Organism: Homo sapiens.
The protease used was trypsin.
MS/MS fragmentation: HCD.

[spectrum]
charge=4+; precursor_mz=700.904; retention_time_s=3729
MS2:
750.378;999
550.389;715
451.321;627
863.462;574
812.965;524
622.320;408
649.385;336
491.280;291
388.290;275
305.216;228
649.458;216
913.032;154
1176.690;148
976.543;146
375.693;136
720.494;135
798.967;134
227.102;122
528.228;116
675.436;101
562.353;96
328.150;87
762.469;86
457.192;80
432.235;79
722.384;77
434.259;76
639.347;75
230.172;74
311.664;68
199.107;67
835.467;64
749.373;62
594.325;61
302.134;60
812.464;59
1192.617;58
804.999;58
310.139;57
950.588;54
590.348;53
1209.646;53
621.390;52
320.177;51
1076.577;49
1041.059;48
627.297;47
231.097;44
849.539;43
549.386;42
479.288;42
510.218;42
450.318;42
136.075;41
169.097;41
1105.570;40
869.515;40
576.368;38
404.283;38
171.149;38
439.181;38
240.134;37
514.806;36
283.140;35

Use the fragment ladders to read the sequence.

The neutral mass is 2799.587 Da for the 4+ precursor at m/z 700.904.

Reading from the C-terminal end, the y series starts at water plus a proton (19.018):
y1 451.321: +432.303 = K(+304.21)
y2 550.389: +99.068 = V
y3 649.458: +99.069 = V
y4 720.494: +71.036 = A
y5 849.539: +129.045 = E
y6 950.588: +101.049 = T
y8 1176.690: +226.102 = possibly E + P
From the last y ion to the whole peptide (MH+): 1623.90 = a gap, left open

b ladder (N-terminus first), start = proton (1.007):
b1 434.259: +433.252 = E with the terminal +304.21
b2 491.280: +57.021 = G
b3 622.320: +131.040 = M
b4 750.378: +128.058 = Q
b5 863.462: +113.084 = L/I
b6 976.543: +113.081 = L/I
b8 1192.617: +216.074 = possibly D + T, or E + S

Across the two ladders, b 1192.617 to the complement of y 1176.690: 432.29 = K(+304.21)

Putting the steps together: (+304.21)-EGMQLL<216.074>K(+304.21)<226.102>TEAVVK(+304.21). This is not a full sequence. Each L may be isoleucine.

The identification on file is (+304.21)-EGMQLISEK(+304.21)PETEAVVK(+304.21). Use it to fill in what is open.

216.074: SE, 216.075 by calculation
226.102: PE, 226.095 by calculation
Peptide mass: 2799.587 Da (calculated).

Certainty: 99%
Explained peaks:
199.107 internal PE-CO
227.102 internal PE
231.097 internal ET
302.134 internal TEA
305.216 tag ion
310.139 internal PET-H2O
328.150 internal PET
434.259 b1
451.321 y1
457.192 internal PETE
491.280 b2
528.228 internal PETEA
550.389 y2
562.353 internal EK(+304.21)
594.325 a3
622.320 b3
627.297 internal PETEAV
649.385 internal SEK(+304.21)
649.458 y3
720.494 y4
722.384 a4
750.378 b4
762.469 internal ISEK(+304.21)
804.999 y9 2+
812.965 b9 2+
835.467 a5
849.539 y5
863.462 b5
869.515 y10 2+
913.032 y11 2+
950.588 y6
976.543 b6
1041.059 b13 2+
1076.577 b14 2+
1176.690 y8
1192.617 b8